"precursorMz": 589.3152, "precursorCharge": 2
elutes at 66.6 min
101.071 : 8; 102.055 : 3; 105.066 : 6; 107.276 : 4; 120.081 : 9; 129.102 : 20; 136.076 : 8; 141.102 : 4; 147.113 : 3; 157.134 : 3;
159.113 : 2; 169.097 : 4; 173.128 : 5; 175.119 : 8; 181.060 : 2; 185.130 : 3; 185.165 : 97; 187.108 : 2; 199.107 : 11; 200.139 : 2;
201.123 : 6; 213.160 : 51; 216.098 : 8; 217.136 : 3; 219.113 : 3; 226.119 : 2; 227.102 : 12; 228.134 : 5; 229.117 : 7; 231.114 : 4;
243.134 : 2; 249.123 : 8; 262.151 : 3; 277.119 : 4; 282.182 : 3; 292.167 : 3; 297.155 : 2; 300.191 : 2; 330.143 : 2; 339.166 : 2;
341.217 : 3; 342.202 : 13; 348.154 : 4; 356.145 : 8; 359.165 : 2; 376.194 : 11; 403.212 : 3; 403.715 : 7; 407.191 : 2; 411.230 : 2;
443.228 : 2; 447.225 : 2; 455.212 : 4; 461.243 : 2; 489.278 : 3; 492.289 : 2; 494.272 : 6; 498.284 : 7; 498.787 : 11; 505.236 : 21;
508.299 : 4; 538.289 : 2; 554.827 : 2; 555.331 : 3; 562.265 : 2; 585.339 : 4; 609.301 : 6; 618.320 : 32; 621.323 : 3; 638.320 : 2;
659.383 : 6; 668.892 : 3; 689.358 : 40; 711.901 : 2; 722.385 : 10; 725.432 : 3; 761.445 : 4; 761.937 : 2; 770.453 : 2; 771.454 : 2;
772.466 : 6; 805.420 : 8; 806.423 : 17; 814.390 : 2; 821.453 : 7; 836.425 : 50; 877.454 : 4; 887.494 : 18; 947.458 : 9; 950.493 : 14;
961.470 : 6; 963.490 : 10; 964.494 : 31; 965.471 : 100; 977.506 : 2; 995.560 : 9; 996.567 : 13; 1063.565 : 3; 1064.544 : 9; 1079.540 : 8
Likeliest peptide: LVEFALENSR (confident, 99%)
PTMs: none | Calculated monoisotopic mass: 1176.6139 Da | Precursor error: +1.7 ppm | Intensity explained: 55% | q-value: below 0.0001 | From protein: RagB/SusD family nutrient uptake outer membrane protein (DWX27_02180, A0A3E4KPR3) | Protein's organism: Bacteroides intestinalis | Residues the ladder does not order: none
Labelled peaks: 102.055 = immonium E, 120.081 = immonium F, 157.134 = internal-AL-CO, 175.119 = y1, 185.130 = internal-AL, 185.165 = a2, 201.123 = internal-VE-CO, 213.160 = b2, 219.113 = internal-FA, 229.117 = internal-VE, 243.134 = internal-LE, 249.123 = internal-EF-CO, 262.151 = y2, 277.119 = internal-EF, 330.143 = internal-EFA-H2O, 342.202 = b3, 348.154 = internal-EFA, 359.165 = y3-NH3, 376.194 = y3, 447.225 = internal-VEFA, 505.236 = y4, 618.320 = y5, 689.358 = y6, 836.425 = y7, 947.458 = y8-H2O, 965.471 = y8, 1064.544 = y9
Probable co-eluting peptide: IVSAPSEGLFR/2 at m/z 588.32, with 300.191 = b3, 492.289 = y4, 805.420 = y7, 963.490 = y9

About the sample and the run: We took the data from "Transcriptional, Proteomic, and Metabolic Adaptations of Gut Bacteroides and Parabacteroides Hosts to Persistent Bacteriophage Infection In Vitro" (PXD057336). Pellets and lyophilized supernatants were lysed in SDS/TEAB, reduced with DTT, alkylated with IAA and trypsin-digested on S-Trap columns. 1D nanoLC-MS/MS ran on a 75 cm C18 column with a 140 min gradient on an Orbitrap Exploris 480, top-15 DDA. The protease used was trypsin. The peptide ions were fragmented by HCD; the mass spectrometer was Orbitrap Exploris 480.